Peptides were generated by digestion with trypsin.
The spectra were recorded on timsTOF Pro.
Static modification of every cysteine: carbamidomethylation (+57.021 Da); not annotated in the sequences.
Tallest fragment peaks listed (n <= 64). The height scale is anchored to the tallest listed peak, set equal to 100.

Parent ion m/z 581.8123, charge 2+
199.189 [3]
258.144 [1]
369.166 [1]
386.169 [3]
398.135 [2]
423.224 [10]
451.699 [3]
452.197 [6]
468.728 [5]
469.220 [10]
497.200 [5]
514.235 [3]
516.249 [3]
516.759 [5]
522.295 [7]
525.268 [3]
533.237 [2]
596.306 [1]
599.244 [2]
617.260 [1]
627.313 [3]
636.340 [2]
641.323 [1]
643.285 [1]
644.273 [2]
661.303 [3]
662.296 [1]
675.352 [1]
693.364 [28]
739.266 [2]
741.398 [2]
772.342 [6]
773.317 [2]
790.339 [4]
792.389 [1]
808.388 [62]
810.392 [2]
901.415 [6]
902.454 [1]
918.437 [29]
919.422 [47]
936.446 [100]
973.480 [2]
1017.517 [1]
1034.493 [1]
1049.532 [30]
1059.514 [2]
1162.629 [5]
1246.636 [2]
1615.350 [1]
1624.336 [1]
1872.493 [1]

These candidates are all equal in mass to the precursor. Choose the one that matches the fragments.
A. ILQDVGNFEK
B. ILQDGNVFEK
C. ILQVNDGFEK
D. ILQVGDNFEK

The answer is ILQDGNVFEK, option B.

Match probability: 0.99
Assignments: y2-H2O 258.144; DGNV internal 386.169; y3 423.224; y8++ 468.728; y9-NH3++ 516.759; y4 522.295; y9++ 525.268; y5 636.340; b6 641.323; y6-H2O 675.352; y6 693.364; y7 808.388; y8-H2O 918.437; y8-NH3 919.422; y8 936.446; y9 1049.532